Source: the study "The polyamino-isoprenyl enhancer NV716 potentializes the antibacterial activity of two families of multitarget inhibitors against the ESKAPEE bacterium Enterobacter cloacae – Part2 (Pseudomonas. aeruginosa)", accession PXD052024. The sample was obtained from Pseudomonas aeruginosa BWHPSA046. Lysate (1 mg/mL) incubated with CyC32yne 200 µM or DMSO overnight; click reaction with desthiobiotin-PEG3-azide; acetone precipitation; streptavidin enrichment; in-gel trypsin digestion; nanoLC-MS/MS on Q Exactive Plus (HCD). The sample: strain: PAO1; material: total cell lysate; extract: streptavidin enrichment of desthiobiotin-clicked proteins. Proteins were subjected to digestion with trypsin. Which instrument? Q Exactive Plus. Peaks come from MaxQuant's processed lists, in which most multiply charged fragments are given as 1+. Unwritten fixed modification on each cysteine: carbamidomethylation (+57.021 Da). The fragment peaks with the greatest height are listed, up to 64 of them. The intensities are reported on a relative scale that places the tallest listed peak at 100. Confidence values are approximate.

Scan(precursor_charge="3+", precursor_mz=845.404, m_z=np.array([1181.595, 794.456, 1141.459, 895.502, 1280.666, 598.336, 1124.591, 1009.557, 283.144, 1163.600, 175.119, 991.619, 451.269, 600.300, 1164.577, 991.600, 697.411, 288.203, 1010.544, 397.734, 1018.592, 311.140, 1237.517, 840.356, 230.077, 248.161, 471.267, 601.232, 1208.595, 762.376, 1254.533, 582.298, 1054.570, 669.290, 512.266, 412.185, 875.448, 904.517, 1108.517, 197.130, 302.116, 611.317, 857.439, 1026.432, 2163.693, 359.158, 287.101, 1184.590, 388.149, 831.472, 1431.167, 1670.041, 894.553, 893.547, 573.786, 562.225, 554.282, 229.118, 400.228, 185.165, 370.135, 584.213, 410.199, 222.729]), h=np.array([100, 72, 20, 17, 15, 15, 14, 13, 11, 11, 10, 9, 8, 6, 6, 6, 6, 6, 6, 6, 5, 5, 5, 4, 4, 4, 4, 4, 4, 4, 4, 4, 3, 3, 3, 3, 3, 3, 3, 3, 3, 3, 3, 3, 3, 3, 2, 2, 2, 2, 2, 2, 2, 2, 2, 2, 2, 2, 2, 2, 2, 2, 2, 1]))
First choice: FYTEQGNWDLVGNNTPVFYLR via the M+1 peak 85%
PTMs: none
Bond coverage: 15 of 20
Measured neutral mass: 2533.190 Da (M+1 peak)
Stretches of unproven order: F1-Y2, E4-Q5, G6-N7, V11-N13
Fragment matches: y1 = 175.119; y2 = 288.203; y3 = 451.269; y4 = 598.336; y5 = 697.411; y6 = 794.456; y6^2+ = 397.734; y7 = 895.502; y8 = 1009.557; b2 = 311.140; b3 = 412.185; b5 = 669.290; b7 = 840.356; b8 = 1026.432; b9 = 1141.459; b10 = 1254.533; y10-17 = 1163.600; y10-17^2+ = 582.298; y20-18^2+ = 1184.590; b10-17 = 1237.517; a2 = 283.144; PV internal = 197.130; DL internal = 229.118; WD internal = 302.116; TEQ internal = 359.158